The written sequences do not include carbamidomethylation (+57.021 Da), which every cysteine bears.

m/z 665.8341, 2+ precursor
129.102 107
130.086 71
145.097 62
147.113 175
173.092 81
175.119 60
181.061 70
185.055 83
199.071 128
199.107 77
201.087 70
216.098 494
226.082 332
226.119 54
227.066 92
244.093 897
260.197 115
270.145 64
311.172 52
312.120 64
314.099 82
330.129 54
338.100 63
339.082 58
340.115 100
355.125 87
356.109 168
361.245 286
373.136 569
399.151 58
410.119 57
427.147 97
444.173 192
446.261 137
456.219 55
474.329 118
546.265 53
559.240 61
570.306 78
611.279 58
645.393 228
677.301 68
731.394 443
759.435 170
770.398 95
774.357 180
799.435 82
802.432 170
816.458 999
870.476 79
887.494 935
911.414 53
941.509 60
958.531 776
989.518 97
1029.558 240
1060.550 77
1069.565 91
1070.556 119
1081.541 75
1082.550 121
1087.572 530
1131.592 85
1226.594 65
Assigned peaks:
147.113  y1 +K
260.197  y2 +L
361.245  y3 +T
474.329  y4 +I
645.393  y6 +GN
759.435  y7 +N
816.458  y8 +G
887.494  y9 +A
958.531  y10 +A
1087.572  y11 +E
244.093  b2 +NE
373.136  b3 +E
444.173  b4 +A
129.102  y1-H2O
130.086  y1-NH3
799.435  y8-NH3
870.476  y9-NH3
941.509  y10-NH3
1069.565  y11-H2O
1070.556  y11-NH3
226.082  b2-H2O
227.066  b2-NH3
355.125  b3-H2O
356.109  b3-NH3
427.147  b4-NH3
216.098  a2
173.092  internal-EA-CO
201.087  internal-EA
312.120  internal-EEA-H2O
330.129  internal-EEA
Call: NEEAAGNGNITLK
Confidence in the match: secure
Modified residues: none; Formula: C54H91N17O22; Theoretical neutral mass: 1329.6525 Da; Backbone bonds with an ion: 10 of 12; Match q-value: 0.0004; Measured neutral mass: 1329.654 Da; Stretches of unproven order: N1-E2, G8-N9

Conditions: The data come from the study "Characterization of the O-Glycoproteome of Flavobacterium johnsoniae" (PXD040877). The analysed material came from Flavobacterium johnsoniae UW101. Conditions of this sample: strain: UW101; extract: SDS-PAGE gel bands, trypsin digest. Proteolysis: trypsin. The experiment used Orbitrap Fusion Lumos as its mass spectrometer.